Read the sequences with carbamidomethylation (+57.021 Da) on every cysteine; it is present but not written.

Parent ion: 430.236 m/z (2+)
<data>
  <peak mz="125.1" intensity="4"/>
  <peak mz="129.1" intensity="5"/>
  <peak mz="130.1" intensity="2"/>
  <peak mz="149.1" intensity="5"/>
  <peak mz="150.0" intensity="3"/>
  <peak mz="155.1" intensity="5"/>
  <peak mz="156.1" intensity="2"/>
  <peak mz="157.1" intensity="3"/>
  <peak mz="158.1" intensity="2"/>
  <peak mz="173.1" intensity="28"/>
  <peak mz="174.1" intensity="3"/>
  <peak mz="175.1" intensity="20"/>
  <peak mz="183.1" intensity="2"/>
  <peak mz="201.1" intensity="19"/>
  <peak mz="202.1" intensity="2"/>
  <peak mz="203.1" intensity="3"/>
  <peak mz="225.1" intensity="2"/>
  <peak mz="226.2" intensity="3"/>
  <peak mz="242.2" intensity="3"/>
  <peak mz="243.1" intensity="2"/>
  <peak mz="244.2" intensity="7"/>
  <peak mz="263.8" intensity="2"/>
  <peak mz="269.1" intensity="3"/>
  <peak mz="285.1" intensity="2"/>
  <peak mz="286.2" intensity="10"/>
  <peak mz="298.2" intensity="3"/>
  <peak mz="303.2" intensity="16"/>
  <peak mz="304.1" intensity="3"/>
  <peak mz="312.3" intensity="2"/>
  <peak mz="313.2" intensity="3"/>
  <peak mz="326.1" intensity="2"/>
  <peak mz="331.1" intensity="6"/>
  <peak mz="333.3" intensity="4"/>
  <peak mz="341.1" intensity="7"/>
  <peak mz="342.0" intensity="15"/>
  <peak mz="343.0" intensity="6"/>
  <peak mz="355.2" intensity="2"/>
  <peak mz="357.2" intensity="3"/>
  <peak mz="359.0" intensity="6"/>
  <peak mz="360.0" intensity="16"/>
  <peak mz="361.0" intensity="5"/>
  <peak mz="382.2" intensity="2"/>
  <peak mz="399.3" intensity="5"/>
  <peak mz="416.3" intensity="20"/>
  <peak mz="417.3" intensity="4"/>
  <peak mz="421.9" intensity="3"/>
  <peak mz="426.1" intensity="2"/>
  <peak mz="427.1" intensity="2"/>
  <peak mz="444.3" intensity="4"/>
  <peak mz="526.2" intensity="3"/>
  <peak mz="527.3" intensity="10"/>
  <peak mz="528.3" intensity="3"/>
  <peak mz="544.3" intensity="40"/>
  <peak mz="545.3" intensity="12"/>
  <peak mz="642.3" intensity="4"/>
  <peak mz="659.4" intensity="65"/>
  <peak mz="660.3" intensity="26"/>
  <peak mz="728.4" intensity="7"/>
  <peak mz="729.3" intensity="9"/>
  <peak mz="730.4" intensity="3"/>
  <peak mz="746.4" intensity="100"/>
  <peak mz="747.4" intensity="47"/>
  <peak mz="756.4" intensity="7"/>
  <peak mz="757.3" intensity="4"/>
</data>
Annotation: 175.1 [y1], 303.2 [y2], 416.3 [y3], 544.3 [y4], 659.4 [y5], 746.4 [y6], 201.1 [b2], 444.3 [b4], 157.1 [y1-H2O], 286.2 [y2-NH3], 399.3 [y3-NH3], 527.3 [y4-NH3], 642.3 [y5-NH3], 728.4 [y6-H2O], 729.3 [y6-NH3], 183.1 [b2-H2O], 298.2 [b3-H2O], 173.1 [a2], 417.3 [y3 M+1], 528.3 [y4-NH3 M+1], 545.3 [y4 M+1], 660.3 [y5 M+1], 730.4 [y6-NH3 M+1], 747.4 [y6 M+1]
ID: LSDQIQR
Match confidence: confident, 99%
Also possible: none
Theoretical neutral mass: 858.4559 Da; Explained intensity: 74%; Cleavage: one end was not made by the enzyme

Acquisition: Sample origin: Sus scrofa domesticus. Recorded for this sample: strain: Duroc; material: seminal plasma extracellular vesicles; method: nano-LC C18, Orbitrap Fusion Lumos, positive mode, data-dependent acquisition. Digestion protease: trypsin. MS2 fragmentation method: HCD. The fragment scans are low resolution (about ±0.5 m/z).